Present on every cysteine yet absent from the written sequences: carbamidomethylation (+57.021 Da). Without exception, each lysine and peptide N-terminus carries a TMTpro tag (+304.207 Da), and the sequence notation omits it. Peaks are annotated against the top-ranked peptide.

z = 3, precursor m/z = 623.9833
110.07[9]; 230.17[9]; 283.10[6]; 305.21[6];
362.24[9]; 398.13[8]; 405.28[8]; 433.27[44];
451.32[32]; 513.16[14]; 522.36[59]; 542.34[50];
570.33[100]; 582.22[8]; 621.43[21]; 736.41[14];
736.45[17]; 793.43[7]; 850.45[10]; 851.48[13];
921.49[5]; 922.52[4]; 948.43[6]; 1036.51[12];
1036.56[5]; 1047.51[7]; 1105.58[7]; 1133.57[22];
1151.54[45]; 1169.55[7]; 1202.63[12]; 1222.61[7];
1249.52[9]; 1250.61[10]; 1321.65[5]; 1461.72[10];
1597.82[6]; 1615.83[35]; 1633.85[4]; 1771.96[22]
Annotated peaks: 451.32 y1, 522.36 y2, 621.43 y3, 736.45 y4, 851.48 y5, 922.52 y6, 1036.56 y8, 362.24 b1, 433.27 b2, 570.33 b3, 948.43 b7, 1249.52 b10, 1105.58 y9-H3PO4, 1202.63 y10-H3PO4, 736.41 b5-H3PO4, 793.43 b6-H3PO4, 850.45 b7-H3PO4, 921.49 b8-H3PO4, 1036.51 b9-H3PO4, 1151.54 b10-H3PO4, 1250.61 b11-H3PO4, 1321.65 b12-H3PO4, 405.28 a2, 542.34 a3, 110.07 imm H, 305.21 tag ion
Best candidate: GAHPS[Phospho]GGADDVAK
Reliability: firm, 99%
Alternatives: none
PTMs: phosphorylation on S5
Precursor mass error: +0.1 ppm
Explained intensity: 76%
Backbone bonds with an ion: 10 of 12
Source protein: Cytoskeleton-associated protein 4 (Ckap4, Q8BMK4)
Neutral mass: 1868.928 Da

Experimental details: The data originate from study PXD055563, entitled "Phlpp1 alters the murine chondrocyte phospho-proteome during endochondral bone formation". The sample was prepared from Mus musculus. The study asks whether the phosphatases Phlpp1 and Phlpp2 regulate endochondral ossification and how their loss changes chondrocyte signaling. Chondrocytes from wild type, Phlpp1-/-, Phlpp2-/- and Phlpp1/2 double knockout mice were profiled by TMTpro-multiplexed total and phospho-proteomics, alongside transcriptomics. The sample: material: chondrocytes; extract: phosphopeptide enriched (Fe-NTA); fraction: 02. Digestion was done with trypsin. MS used: Orbitrap Fusion Lumos.